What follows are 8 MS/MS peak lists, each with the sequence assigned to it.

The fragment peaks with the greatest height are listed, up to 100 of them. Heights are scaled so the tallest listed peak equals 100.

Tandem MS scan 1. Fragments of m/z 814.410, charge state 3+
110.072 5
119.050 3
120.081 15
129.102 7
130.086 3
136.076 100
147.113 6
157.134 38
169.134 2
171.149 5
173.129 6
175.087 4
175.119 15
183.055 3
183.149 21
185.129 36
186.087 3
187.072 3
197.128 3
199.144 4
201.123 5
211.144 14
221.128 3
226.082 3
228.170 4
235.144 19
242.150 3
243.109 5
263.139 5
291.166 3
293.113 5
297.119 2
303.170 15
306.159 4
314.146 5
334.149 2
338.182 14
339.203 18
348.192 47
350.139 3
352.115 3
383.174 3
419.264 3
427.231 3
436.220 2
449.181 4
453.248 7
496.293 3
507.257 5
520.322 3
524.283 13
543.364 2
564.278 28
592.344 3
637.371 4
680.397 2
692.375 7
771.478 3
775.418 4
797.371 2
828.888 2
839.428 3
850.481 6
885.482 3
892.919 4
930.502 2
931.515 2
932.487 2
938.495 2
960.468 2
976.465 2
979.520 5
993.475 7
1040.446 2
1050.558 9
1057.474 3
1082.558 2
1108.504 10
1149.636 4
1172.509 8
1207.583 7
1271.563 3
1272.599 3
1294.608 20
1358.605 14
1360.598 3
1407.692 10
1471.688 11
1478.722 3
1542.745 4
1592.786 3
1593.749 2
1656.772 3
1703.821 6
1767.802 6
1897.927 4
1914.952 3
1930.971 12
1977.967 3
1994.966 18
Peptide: AIYVPLQNALSVDW[+31.9898]M[+15.9949]KPEYR
Certainty: 0.90
Modifications: dioxidation on W14 and oxidation on M15; Calculated mass: 2440.2097 Da; Intensity explained: 72%; Backbone bonds with an ion: 15 of 19; Organism: Spodoptera frugiperda
Ions assigned: imm. Y (136.076), b(3) (348.192), a(2) (157.134), b(2) (185.129), y(4) (564.278), internal PL-CO (183.149), y(10)-CH4SO (1294.608), internal YV-CO (235.144), internal PLQ (339.203), y(16) (1994.966), y(1) (175.119), y(2) (338.182), y(10) (1358.605), internal PL (211.144), internal PLQNA (524.283), y(16)-CH4SO (1930.971), y(11) (1471.688), y(11)-CH4SO (1407.692), y(8)-CH4SO (1108.504), y(8) (1172.509), internal PLQN (453.248), y(7)-CH4SO (993.475), y(5) (692.375), y(14)-NH3 (1767.802), internal LS-CO (173.129), internal LS (201.123), internal QN (243.109), internal QNA (314.146), internal YV (263.139), internal EY (293.113), y(15) (1897.927), y(14)^2+ (892.919), internal PLQNAL (637.371), internal VP (197.128), y(7) (1057.474), y(9) (1271.563), y(12)-CH4SO (1478.722), internal LQ (242.150), internal LQNA (427.231), y(13) (1656.772), internal NA (186.087), y(13)^2+ (828.888), internal VP-CO (169.134), y(7)-NH3 (1040.446)

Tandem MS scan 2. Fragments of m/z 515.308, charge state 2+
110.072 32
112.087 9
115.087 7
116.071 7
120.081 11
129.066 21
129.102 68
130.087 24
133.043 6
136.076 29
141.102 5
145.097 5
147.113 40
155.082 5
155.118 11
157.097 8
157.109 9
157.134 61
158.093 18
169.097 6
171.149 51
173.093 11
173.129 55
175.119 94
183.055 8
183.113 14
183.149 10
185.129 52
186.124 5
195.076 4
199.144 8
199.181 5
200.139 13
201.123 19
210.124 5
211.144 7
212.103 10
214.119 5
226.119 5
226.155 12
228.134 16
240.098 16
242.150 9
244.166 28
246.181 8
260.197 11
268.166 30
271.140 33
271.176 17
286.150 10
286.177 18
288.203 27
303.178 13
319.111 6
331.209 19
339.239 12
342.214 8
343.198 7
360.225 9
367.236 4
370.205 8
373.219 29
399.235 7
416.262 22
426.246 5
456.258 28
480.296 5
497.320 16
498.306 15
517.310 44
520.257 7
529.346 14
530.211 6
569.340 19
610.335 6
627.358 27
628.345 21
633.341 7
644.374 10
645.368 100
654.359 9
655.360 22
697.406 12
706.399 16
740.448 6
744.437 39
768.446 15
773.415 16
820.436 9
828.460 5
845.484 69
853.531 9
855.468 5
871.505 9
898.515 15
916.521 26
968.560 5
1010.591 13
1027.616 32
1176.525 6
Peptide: LATVQTLQR
Certainty: 0.99
Modifications: none; Calculated mass: 1028.5978 Da; Intensity explained: 39%; Backbone bonds with an ion: 8 of 8
Ions assigned: y(5) (645.368), y(1) (175.119), y(7) (845.484), a(2) (157.134), b(2) (185.129), y(4) (517.310), y(6) (744.437), b(3)-H2O (268.166), y(5)-H2O (627.358), y(8) (916.521), y(3) (416.262), y(5)-NH3 (628.345), b(3) (286.177), y(1)-NH3 (158.093), y(8)-H2O (898.515), y(2) (303.178), y(2)-NH3 (286.150), y(1)-H2O (157.109), imm. R-NH3 (112.087), internal QTL (343.198), y(3)-NH3 (399.235), y(7)-NH3 (828.460), b(4)-H2O (367.236)

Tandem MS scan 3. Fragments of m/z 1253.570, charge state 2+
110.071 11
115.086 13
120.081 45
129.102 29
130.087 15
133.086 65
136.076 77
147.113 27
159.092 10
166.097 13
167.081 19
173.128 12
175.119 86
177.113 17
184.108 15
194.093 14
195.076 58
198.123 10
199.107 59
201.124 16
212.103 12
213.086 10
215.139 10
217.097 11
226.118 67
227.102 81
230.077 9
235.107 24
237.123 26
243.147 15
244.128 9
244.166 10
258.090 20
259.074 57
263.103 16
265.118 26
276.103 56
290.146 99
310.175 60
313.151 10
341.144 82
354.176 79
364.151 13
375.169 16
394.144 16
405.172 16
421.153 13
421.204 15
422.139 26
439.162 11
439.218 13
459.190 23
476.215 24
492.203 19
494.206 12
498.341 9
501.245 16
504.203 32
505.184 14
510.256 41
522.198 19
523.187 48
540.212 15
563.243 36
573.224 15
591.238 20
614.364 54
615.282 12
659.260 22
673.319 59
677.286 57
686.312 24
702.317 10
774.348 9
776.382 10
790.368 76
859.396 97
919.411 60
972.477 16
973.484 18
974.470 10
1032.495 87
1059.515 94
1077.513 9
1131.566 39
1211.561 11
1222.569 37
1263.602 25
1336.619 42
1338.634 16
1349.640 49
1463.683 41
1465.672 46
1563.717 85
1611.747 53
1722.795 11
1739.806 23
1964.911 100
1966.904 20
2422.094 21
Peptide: QM[+15.9949]YTPQQFNSMVLELNASDDR via the M+3 peak
Certainty: 0.85
Other contenders: QM[+15.9949]YTPQQFN[+0.9840]SMVLELNASDDR via the M+2 peak [0.10]
Modifications: oxidation on M2; Calculated mass: 2502.1155 Da; Intensity explained: 37%; Backbone bonds with an ion: 15 of 20
Ions assigned, taking the likeliest candidate: y(2) (290.146), y(9) (1032.495), y(1) (175.119), internal PQQ (354.176), imm. Y (136.076), y(7) (790.368), y(8) (919.411), b(2)-NH3 (259.074), y(6) (677.286), b(2) (276.103), y(12) (1349.640), b(4)-NH3 (523.187), imm. F (120.081), y(13) (1463.683), y(10) (1131.566), y(5) (563.243), b(3)-NH3 (422.139), b(4)-CH4SO (476.215), b(2)-H2O (258.090), b(4)-H2O (522.198), y(4) (492.203), internal PQQF (501.245), b(3)-CH4SO (375.169), y(3) (405.172), b(4) (540.212), b(3)-H2O (421.153), b(2)-CH4SO (212.103), b(3) (439.162), internal PQQFNS (702.317)

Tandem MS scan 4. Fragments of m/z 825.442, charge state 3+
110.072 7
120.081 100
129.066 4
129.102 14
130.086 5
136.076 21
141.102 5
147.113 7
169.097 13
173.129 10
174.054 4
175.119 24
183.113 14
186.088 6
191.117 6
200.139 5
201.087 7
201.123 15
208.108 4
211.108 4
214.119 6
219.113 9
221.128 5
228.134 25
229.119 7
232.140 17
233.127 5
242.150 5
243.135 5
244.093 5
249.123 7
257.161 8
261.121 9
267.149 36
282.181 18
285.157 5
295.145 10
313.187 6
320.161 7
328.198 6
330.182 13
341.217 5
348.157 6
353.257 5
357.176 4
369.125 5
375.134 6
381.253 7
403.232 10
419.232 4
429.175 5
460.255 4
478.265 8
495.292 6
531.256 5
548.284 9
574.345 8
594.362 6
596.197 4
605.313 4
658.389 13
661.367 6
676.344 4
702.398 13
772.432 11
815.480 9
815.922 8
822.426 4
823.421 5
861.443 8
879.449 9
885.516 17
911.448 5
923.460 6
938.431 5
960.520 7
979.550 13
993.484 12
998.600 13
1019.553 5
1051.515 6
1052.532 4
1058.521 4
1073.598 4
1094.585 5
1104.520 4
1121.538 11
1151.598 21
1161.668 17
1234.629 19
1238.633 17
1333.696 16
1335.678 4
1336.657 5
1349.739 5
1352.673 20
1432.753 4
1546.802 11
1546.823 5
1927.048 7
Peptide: VTFAEPALVNVVLQNGPHQLDGR
Certainty: 0.99
Modifications: none; Calculated mass: 2473.3078 Da; Intensity explained: 39%; Backbone bonds with an ion: 14 of 22
Ions assigned: imm. F (120.081), y(1) (175.119), y(11) (1234.629), internal PAL (282.181), y(2) (232.140), y(12) (1333.696), b(2) (201.123), b(2)-H2O (183.113), b(3)-H2O (330.182), y(9) (993.484), y(14) (1546.802), y(10) (1121.538), a(2) (173.129), y(8) (879.449), y(8)-H2O (861.443), y(18) (1927.048), internal TFA (320.161), imm. H (110.072), internal FAE (348.157), internal PALVNV (594.362), internal VNV (313.187), internal PALVN (495.292), internal VLQ (341.217), y(19)-H2O^2+ (1019.553), y(7) (822.426), b(4) (419.232), y(10)-NH3 (1104.520), y(4) (460.255), y(13) (1432.753), internal QLD (357.176)

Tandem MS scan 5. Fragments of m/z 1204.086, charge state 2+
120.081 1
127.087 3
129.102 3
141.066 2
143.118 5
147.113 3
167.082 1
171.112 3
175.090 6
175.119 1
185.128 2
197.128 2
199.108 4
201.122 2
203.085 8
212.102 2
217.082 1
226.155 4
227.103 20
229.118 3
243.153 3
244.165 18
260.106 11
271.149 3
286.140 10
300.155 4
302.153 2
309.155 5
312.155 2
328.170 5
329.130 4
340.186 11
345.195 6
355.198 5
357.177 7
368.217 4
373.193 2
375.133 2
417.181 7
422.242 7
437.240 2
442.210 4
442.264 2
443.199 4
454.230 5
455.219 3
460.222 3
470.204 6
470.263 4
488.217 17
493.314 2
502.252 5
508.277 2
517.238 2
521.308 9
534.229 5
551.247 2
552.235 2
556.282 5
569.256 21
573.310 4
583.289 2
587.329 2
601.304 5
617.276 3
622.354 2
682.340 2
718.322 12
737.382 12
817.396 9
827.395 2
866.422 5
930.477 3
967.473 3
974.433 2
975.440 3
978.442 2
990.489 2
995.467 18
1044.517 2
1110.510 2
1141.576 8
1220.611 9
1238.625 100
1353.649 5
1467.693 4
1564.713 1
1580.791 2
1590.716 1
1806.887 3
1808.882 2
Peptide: AMGIDLPEINDPPNIVTDEEPK
Certainty: 0.99
Modifications: none; Calculated mass: 2406.1625 Da; Intensity explained: 75%; Backbone bonds with an ion: 18 of 21
Ions assigned: y(11) (1238.625), internal PEIND (569.256), internal PE (227.103), y(2) (244.165), b(5) (488.217), y(6) (718.322), internal LPE (340.186), b(3) (260.106), internal GID (286.140), internal PPNIV (521.308), y(11)-H2O (1220.611), y(7) (817.396), b(2) (203.085), y(10) (1141.576), internal PPNI (422.242), internal MGID (417.181), internal EIN (357.177), a(2) (175.090), a(4) (345.195), b(5)-H2O (470.204), internal GI-CO (143.118), y(3)-H2O (355.198), y(4) (502.252), internal PPN (309.155), y(12) (1353.649), internal PEIN (454.230), b(6) (601.304), y(13) (1467.693), internal PE-CO (199.108), a(6) (573.310), y(2)-H2O (226.155), y(5) (617.276), y(1)-H2O (129.102), y(1) (147.113), a(5) (460.222), internal GI (171.112), internal ID (229.118), y(16) (1806.887), y(8) (930.477), b(4) (373.193), b(8) (827.395), internal MGI (302.153), b(6)-H2O (583.289), internal PN (212.102), internal VT (201.122), internal PPNIVT (622.354), y(14) (1580.791), y(9) (1044.517), internal TD (217.082)

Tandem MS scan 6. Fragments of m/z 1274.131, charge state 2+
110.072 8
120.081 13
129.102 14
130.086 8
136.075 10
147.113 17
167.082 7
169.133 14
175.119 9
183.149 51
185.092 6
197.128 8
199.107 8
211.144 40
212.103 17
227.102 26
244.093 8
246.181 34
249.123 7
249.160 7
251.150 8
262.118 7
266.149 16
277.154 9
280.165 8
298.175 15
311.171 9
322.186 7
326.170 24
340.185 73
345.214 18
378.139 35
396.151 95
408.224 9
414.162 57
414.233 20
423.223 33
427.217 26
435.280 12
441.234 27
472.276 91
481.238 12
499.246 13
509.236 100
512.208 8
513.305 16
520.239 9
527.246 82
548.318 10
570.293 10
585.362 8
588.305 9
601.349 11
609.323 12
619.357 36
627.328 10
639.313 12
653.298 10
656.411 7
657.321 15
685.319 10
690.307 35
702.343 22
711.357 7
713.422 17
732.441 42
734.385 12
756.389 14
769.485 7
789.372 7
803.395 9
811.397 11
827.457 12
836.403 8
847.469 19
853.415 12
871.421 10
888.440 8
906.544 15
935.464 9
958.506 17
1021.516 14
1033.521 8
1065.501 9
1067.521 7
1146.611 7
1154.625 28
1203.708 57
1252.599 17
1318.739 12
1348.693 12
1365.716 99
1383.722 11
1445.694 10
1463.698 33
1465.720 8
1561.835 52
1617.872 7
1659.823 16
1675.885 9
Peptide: VSPIETFNPVPNPVMNSLVS[+79.9663]PTK
Certainty: 0.99
Modifications: phosphorylation on S20; Calculated mass: 2546.2492 Da; Intensity explained: 35%; Backbone bonds with an ion: 8 of 22
Ions assigned: y(13)-H3PO4 (1365.716), internal PIE (340.185), y(15)-H3PO4 (1561.835), y(13) (1463.698), y(11)-H3PO4 (1154.625), internal PIET (441.234), internal SPIE (427.217), internal PIETFN (702.343), y(4)-H3PO4 (414.233), y(3) (345.214), y(1) (147.113), y(11) (1252.599), y(9)-H3PO4 (958.506), y(7)-H3PO4 (713.422), b(3)-H2O (266.149), y(5)-H3PO4 (513.305), y(15) (1659.823), internal SPI (298.175), b(7)-H2O (756.389), y(1)-H2O (129.102), imm. F (120.081), y(8)-H3PO4 (827.457), b(6)-H2O (609.323), y(7) (811.397), y(13)-H2O (1445.694), b(8)-NH3 (871.421), b(6) (627.328), internal NPV (311.171), internal NPVP (408.224), y(16)-H3PO4 (1675.885), internal PIETF (588.305), y(1)-NH3 (130.086), y(4) (512.208), internal SPI-H2O (280.165), b(8) (888.440), b(10)-NH3 (1067.521)

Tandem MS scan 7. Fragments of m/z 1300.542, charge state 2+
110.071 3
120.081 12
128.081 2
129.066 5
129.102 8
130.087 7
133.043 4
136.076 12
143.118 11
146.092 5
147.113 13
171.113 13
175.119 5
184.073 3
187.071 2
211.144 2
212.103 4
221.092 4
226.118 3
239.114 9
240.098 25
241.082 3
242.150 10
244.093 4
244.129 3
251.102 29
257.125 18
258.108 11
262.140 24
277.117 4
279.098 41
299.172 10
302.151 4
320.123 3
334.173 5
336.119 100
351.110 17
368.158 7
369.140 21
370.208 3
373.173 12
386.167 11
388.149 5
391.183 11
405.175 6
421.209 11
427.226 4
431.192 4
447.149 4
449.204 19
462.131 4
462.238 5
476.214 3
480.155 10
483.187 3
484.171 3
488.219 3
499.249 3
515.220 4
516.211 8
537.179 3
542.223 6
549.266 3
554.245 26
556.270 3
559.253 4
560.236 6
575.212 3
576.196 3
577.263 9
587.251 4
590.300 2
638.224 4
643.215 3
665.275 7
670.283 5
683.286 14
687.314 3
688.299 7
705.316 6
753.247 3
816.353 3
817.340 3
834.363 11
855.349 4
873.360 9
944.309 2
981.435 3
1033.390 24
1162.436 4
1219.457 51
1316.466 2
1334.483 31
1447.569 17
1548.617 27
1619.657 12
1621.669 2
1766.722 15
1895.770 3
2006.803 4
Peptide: DYGLQQEFATLDGEC[+57.0215]W[+3.9949]EYEDK
Certainty: 0.90
Modifications: carbamidomethylation on C15 and oxidation to kynurenine on W16; Calculated mass: 2599.0697 Da; Intensity explained: 86%; Backbone bonds with an ion: 19 of 20; Organism: Spodoptera frugiperda
Ions assigned: b(3) (336.119), y(9) (1219.457), b(2) (279.098), y(10) (1334.483), a(2) (251.102), y(12) (1548.617), y(4) (554.245), internal QE-H2O (240.098), y(2) (262.140), y(7) (1033.390), b(4) (449.204), internal QQ (257.125), y(11) (1447.569), internal C[+57.0215]W[+3.9949] (351.110), y(14) (1766.722), y(5) (683.286), internal GL (171.113), y(1) (147.113), y(3)-H2O (373.173), imm. Y (136.076), imm. F (120.081), y(13) (1619.657), internal QQE (386.167), internal GL-CO (143.118), y(3) (391.183), a(4) (421.209), internal QE (258.108), b(7) (834.363), internal EC[+57.0215]W[+3.9949] (480.155), internal LQ (242.150), internal GLQ (299.172), y(6) (873.360), b(5) (577.263), y(1)-H2O (129.102), y(1)-NH3 (130.087), y(5)-H2O (665.275), internal QQE-H2O (368.158), b(6)-NH3 (688.299), b(6) (705.316), b(5)-NH3 (560.236), internal QEF (405.175), internal YGL (334.173), internal YGLQ (462.238), b(5)-H2O (559.253), b(4)-H2O (431.192), internal DGEC[+57.0215] (462.131), y(16)-NH3 (2006.803), y(8) (1162.436), internal EF (277.117), imm. C(cam) (133.043), internal YG (221.092), y(6)-H2O (855.349), internal QEFA (476.214), y(2)-H2O (244.129), internal GEC[+57.0215]W[+3.9949] (537.179), internal W[+3.9949]EY (483.187), internal LQQ (370.208), internal C[+57.0215]W[+3.9949]EY (643.215), a(5) (549.266), b(6)-H2O (687.314), y(15) (1895.770), internal W[+3.9949]E (320.123), b(7)-H2O (816.353), b(8) (981.435), b(7)-NH3 (817.340), internal LQQE (499.249), internal GE (187.071), y(10)-H2O (1316.466)

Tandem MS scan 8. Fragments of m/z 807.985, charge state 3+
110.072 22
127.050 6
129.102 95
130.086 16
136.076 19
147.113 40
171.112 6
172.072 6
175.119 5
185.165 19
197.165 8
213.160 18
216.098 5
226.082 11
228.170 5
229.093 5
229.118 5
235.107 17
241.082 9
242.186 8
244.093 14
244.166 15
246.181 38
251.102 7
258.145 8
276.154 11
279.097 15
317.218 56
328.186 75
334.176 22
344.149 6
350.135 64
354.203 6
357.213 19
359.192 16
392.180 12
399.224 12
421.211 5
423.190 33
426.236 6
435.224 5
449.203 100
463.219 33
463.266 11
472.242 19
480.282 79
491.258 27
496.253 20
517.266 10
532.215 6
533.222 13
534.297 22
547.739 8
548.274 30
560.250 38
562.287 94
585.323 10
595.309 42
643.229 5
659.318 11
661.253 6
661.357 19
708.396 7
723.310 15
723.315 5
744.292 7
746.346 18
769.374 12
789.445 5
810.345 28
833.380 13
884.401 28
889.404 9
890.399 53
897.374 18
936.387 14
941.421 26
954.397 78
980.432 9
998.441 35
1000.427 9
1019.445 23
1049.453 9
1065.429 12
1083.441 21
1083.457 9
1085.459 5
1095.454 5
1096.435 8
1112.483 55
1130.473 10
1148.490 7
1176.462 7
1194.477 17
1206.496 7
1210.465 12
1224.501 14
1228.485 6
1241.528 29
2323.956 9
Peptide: KLDDLS[+79.9663]DDGGNEEGSSYHM[+15.9949]EK
Certainty: 0.95
Modifications: phosphorylation on S6 and oxidation on M19; Calculated mass: 2420.9315 Da; Intensity explained: 45%; Backbone bonds with an ion: 14 of 20
Ions assigned: y(1)-H2O (129.102), y(8) (954.397), b(11)-H3PO4 (1112.483), y(8)-CH4SO (890.399), y(1) (147.113), y(4) (560.250), b(10)-H3PO4 (998.441), y(3) (423.190), b(12)-H3PO4 (1241.528), b(8)-H3PO4 (884.401), y(6) (810.345), b(9)-H3PO4 (941.421), y(9)-CH4SO (1019.445), imm. H (110.072), y(9) (1083.441), y(4)-CH4SO (496.253), imm. Y (136.076), b(3) (357.213), b(4) (472.242), y(7) (897.374), y(6)-CH4SO (746.346), y(10)-H2O (1194.477), y(3)-CH4SO (359.192), y(1)-NH3 (130.086), y(8)-H2O (936.387), y(9)-H2O^2+ (533.222), y(7)-CH4SO (833.380), b(7)-H3PO4 (769.374), y(9)-H2O (1065.429), b(11) (1210.465), y(5)-CH4SO (659.318), y(2) (276.154), b(5) (585.323), y(2)-H2O (258.145), b(2) (242.186), y(10)-CH4SO (1148.490), b(12)-H2O^2+ (661.253), internal GGN (229.093), y(5) (723.315)

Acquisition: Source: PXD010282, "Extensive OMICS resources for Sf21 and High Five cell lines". The study's record names Spodoptera frugiperda and Trichoplusia ni. Peptides were produced with trypsin as the protease. Fragment peaks have been charge-reduced to 1+ wherever their charge could be determined.